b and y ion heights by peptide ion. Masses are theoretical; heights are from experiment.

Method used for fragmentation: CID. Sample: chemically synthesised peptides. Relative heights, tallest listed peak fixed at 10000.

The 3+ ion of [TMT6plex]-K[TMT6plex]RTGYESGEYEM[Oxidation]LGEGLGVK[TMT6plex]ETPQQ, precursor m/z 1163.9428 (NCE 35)
1115.626 [10000] <y8>
1103.049 [5791] <b15++>
1131.559 [5791] <b16++>
1285.731 [4211] <y10>
733.904 [3157] <b9++>
879.957 [3157] <b11++>
959.536 [2632] <y6>
1559.820 [2632] <b22++>
953.474 [2106] <b12++>
1010.017 [2106] <b13++>
1471.795 [2106] <y12>
597.356 [1578] <b6++>
1012.514 [1578] <y16++>
1509.297 [1578] <b21++>
372.188 [1053] <y3>
815.435 [1053] <b10++>
866.461 [1053] <y14++>
1038.527 [1053] <b14++>
1105.546 [1053] <y18++>
1188.101 [1053] <b17++>
1216.612 [1053] <b18++>
1266.146 [1053] <b19++>
1444.775 [1053] <b20++>
1058.604 [526] <y7>
1077.035 [526] <y17++>
1193.704 [526] <b6>
1228.710 [526] <y9>
1414.774 [526] <y11>
1466.800 [526] <b9>

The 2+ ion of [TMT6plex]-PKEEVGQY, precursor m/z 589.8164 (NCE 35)
499.279 [10000] <b7++>
812.472 [3301] <b5>
713.403 [1899] <b4>
869.493 [1100] <b6>
406.739 [1000] <b5++>
455.318 [1000] <b2>
584.361 [700] <b3>
367.161 [600] <y3>
466.230 [600] <y4>
357.205 [500] <b4++>
426.709 [300] <y7++>
435.250 [300] <b6++>
310.140 [200] <y2>
724.315 [200] <y6>
997.552 [200] <b7>

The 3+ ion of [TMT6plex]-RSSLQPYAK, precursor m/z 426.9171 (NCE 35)
566.819 [10000] <b8++>
531.301 [8301] <b7++>
401.243 [7402] <b5++>
449.769 [1700] <b6++>
478.266 [1000] <y4>
147.113 [700] <y1>
218.150 [600] <y2>
403.724 [600] <y7++>
801.478 [600] <b5>
337.213 [400] <b4++>
280.671 [300] <b3++>
381.213 [300] <y3>
386.271 [300] <b1>
560.335 [300] <b3>
193.639 [200] <b1++>
237.155 [200] <b2++>
239.637 [200] <y4++>
473.303 [200] <b2>
673.419 [200] <b4>
447.240 [100] <y8++>
606.325 [100] <y5>

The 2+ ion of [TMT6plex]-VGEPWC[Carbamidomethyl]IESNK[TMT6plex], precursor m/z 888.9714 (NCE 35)
1262.640 [10000] <y8>
515.303 [7598] <b3>
577.351 [3601] <y3>
706.393 [2600] <y4>
1200.592 [2400] <b8>
1448.704 [2300] <y10>
979.508 [1801] <y6>
329.239 [1500] <b1>
386.260 [1300] <b2>
798.435 [1200] <b5>
819.477 [1200] <y5>
958.465 [1200] <b6>
1071.549 [1100] <b7>
376.276 [1000] <y1>
490.319 [800] <y2>
1401.667 [700] <b10>
1391.683 [400] <y9>
612.355 [300] <b4>
631.824 [300] <y8++>
1165.587 [300] <y7>
1287.624 [300] <b9>

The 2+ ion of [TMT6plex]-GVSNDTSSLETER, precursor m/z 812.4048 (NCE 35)
702.362 [10000] <b5>
922.448 [9399] <y8>
1219.600 [3101] <b10>
1449.691 [2800] <b12>
1238.550 [2300] <y11>
977.474 [1600] <b8>
405.209 [1500] <y3>
1090.558 [1400] <b9>
734.368 [1300] <y6>
386.260 [1200] <b2>
587.335 [1100] <b4>
287.192 [1000] <b1>
890.442 [900] <b7>
1151.517 [800] <y10>
473.292 [700] <b3>
1037.475 [700] <y9>
647.336 [600] <y5>
821.400 [600] <y7>
1320.648 [600] <b11>
1337.618 [500] <y12>
534.252 [300] <y4>
304.162 [200] <y2>
576.262 [200] <y10++>

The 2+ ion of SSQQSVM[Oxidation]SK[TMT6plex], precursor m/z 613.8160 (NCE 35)
463.308 [10000] <y2>
796.444 [8955] <y5>
376.276 [5820] <y1>
526.784 [5674] <y7++>
518.221 [5522] <b5>
709.412 [5371] <y4>
431.188 [3135] <b4>
924.502 [2837] <y6>
764.324 [2388] <b7>
462.755 [1642] <y6++>
570.300 [1642] <y8++>
851.356 [1493] <b8>
303.130 [746] <b3>
610.343 [746] <y3>
355.209 [298] <y4++>
398.725 [298] <y5++>

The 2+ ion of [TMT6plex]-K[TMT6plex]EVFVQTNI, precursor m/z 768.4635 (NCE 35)
595.371 [10000] <b6++>
702.916 [6807] <b8++>
645.895 [3831] <b7++>
531.342 [3618] <b5++>
1061.676 [3403] <b5>
481.807 [2554] <b4++>
962.608 [2128] <b4>
1189.734 [1702] <b6>
815.539 [1277] <b3>
716.471 [1064] <b2>
587.428 [638] <b1>
1290.782 [425] <b7>
347.193 [213] <y3>
475.251 [213] <y4>

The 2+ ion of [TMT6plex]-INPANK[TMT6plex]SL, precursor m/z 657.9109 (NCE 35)
858.525 [10000] <y6>
972.568 [8901] <y7>
457.297 [7598] <b2>
592.364 [6699] <b7++>
343.254 [4399] <b1>
548.848 [4399] <b6++>
625.387 [1801] <b4>
690.435 [1400] <y4>
429.766 [1000] <y6++>
576.392 [1000] <y3>
739.430 [1000] <b5>
761.472 [1000] <y5>
554.350 [500] <b3>
486.787 [200] <y7++>

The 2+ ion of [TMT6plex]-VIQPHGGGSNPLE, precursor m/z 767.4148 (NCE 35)
588.820 [10000] <b10++>
693.888 [8599] <b12++>
637.346 [5601] <b11++>
570.381 [5498] <b3>
1176.632 [5298] <b10>
804.493 [4800] <b5>
964.448 [2700] <y10>
730.337 [2400] <y8>
358.197 [1801] <y3>
442.323 [1400] <b2>
861.514 [1300] <b6>
488.282 [1100] <b8++>
329.239 [1000] <b1>
531.798 [1000] <b9++>
1062.589 [1000] <b9>
459.772 [900] <b7++>
918.536 [800] <b7>
673.315 [700] <y7>
472.240 [600] <y4>
975.557 [600] <b8>
1205.591 [600] <y12>
431.261 [500] <b6++>
867.396 [500] <y9>
667.434 [300] <b4>
261.145 [200] <y2>
603.299 [200] <y12++>
616.294 [200] <y6>
1092.507 [200] <y11>
546.757 [100] <y11++>
559.272 [100] <y5>

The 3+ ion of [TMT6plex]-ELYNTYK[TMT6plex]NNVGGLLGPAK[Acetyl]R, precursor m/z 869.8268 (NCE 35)
799.933 [10000] <b9++>
849.467 [8301] <b10++>
910.547 [7700] <y9>
963.030 [6099] <b13++>
1019.572 [5698] <b14++>
850.451 [5298] <b5>
906.488 [4500] <b12++>
570.336 [3799] <y5>
987.060 [3601] <y16++>
1068.592 [3501] <y17++>
1125.134 [3301] <y18++>
1217.181 [3301] <b18++>
1009.615 [2600] <y10>
1048.083 [2600] <b15++>
683.420 [2500] <y6>
853.525 [2300] <y8>
685.890 [2200] <b7++>
472.297 [2000] <b2>
930.039 [2000] <y15++>
359.213 [1899] <b1>
1237.701 [1899] <y12>
749.403 [1801] <b4>
1123.658 [1801] <y11>
742.911 [1600] <b8++>
513.314 [1500] <y4>
1132.128 [1500] <b17++>
635.360 [1400] <b3>
797.983 [1400] <y13++>
796.504 [1100] <y7>
877.978 [1000] <b11++>
879.515 [1000] <y14++>
1013.514 [900] <b6>
285.672 [200] <y5++>
345.224 [200] <y2>
505.311 [200] <y10++>
619.354 [200] <y12++>
1370.772 [200] <b7>
1594.959 [200] <y13>
416.262 [100] <y3>
562.333 [100] <y11++>
1096.609 [100] <b16++>
1484.815 [100] <b8>
1598.858 [100] <b9>

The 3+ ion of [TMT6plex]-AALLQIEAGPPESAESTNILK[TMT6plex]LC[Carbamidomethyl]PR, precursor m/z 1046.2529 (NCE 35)
1085.080 [10000] <y18++>
1021.051 [9302] <y16++>
1096.656 [8799] <b9>
726.471 [8301] <b5>
968.598 [7998] <b7>
1326.715 [7300] <y22++>
839.555 [5801] <b6>
1270.173 [4900] <y21++>
1206.144 [4800] <y20++>
598.413 [4199] <b4>
1149.602 [4199] <y19++>
859.477 [3999] <y13++>
485.328 [3899] <b3>
1015.628 [3701] <y6>
715.921 [3301] <y10++>
1383.257 [3201] <y23++>
1418.776 [3000] <y24++>
372.244 [2300] <b2>
1296.736 [2300] <b21++>
902.544 [2200] <y5>
1430.835 [2100] <y10>
1353.278 [2000] <b22++>
972.525 [1801] <y15++>
545.286 [1700] <y4>
1419.804 [1700] <b12>
1559.878 [1700] <y11>
1128.712 [1500] <y7>
1944.042 [1500] <y15>
1343.803 [1400] <y9>
1481.820 [1400] <b24++>
815.961 [1300] <y12++>
1717.947 [1300] <y13>
1049.562 [1200] <y17++>
1242.755 [1200] <y8>
1433.293 [1200] <b23++>
432.202 [1100] <y3>
1630.915 [900] <y12>
1706.916 [900] <b15>
1039.635 [700] <b8>
301.207 [600] <b1>
672.405 [600] <y9++>
780.443 [600] <y11++>
564.860 [500] <y7++>
621.881 [500] <y8++>
508.318 [300] <y6++>
923.998 [300] <y14++>
1193.709 [300] <b10>
1290.762 [300] <b11>
1506.837 [300] <b13>
1577.874 [300] <b14>
451.776 [200] <y5++>
1793.948 [200] <b16>
1846.989 [200] <y14>
1894.996 [100] <b17>

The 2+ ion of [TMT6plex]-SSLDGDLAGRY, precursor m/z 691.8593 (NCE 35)
804.394 [10000] <b6>
632.345 [9878] <b4>
579.325 [9761] <y5>
751.373 [8071] <y7>
601.322 [6387] <b10++>
917.478 [1205] <b7>
988.515 [1085] <b8>
517.318 [844] <b3>
404.234 [602] <b2>
866.400 [602] <y8>
1066.516 [602] <y10>
1045.536 [482] <b9>
317.202 [361] <b1>
466.241 [361] <y4>
979.484 [361] <y9>
376.190 [241] <y7++>
395.204 [241] <y3>
338.182 [120] <y2>
433.704 [120] <y8++>
533.762 [120] <y10++>

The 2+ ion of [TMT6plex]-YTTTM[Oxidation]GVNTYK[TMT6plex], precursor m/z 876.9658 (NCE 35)
754.430 [10000] <y4>
910.520 [7085] <y6>
376.276 [6875] <y1>
539.339 [6460] <y2>
843.412 [6460] <b5>
1360.698 [5835] <y10>
1259.650 [5415] <y9>
696.377 [5210] <b4>
393.234 [5000] <b1>
595.329 [4167] <b3>
640.387 [3958] <y3>
853.498 [3542] <y5>
1377.656 [3542] <b10>
999.502 [3333] <b7>
1113.545 [3333] <b8>
494.281 [3125] <b2>
1214.592 [3125] <b9>
1057.555 [2084] <y7>
1158.603 [2084] <y8>
900.433 [1250] <b6>
455.763 [208] <y6++>

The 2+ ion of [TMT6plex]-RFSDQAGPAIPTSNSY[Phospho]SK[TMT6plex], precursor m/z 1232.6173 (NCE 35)
1192.545 [10000] <y8>
735.399 [4199] <b4>
1272.690 [3999] <b10>
620.372 [1700] <b3>
1159.606 [1100] <b9>
991.516 [800] <b7>
1095.492 [800] <y7>
934.494 [600] <b6>
376.276 [400] <y1>
994.444 [400] <y6>
1305.629 [400] <y9>
1473.719 [400] <y11>
1530.740 [400] <y12>
737.363 [300] <y11++>
793.369 [300] <y4>
863.457 [300] <b5>
907.412 [300] <y5>
1470.790 [300] <b12>
463.308 [200] <y2>
1376.666 [200] <y10>
1601.777 [200] <y13>
1671.865 [200] <b14>
1729.836 [200] <y14>
386.271 [100] <b1>
685.375 [100] <b11++>
706.337 [100] <y3>
779.415 [100] <b13++>
1001.467 [100] <b16++>
1557.822 [100] <b13>
1844.863 [100] <y15>